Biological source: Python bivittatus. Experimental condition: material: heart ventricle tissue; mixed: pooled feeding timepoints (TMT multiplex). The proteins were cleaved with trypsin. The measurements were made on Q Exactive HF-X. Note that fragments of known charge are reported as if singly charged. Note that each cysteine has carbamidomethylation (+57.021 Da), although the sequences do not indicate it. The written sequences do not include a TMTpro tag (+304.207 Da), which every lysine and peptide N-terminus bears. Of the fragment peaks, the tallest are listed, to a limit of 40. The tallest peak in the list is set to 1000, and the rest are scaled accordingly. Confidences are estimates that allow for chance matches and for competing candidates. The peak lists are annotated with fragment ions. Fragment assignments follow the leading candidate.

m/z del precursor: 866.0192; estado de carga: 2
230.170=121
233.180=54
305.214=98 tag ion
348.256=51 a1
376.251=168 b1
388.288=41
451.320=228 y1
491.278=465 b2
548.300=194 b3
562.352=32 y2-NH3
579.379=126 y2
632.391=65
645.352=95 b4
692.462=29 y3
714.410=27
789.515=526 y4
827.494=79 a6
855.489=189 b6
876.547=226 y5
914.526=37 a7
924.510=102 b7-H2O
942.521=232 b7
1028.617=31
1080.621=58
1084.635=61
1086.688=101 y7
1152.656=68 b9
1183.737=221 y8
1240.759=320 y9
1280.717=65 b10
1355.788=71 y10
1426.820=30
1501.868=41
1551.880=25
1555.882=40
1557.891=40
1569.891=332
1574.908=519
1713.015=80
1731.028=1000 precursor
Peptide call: ADGPPLSPLQK [99%]
Mods: only the fixed ones
Molecular formula: C66[13C]14H133N15[15N]4O22
Precursor mass error: +0.9 ppm
Explained intensity: 75%
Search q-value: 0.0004
From protein: Microtubule-associated protein (MAP4, A0A9F5IVT9)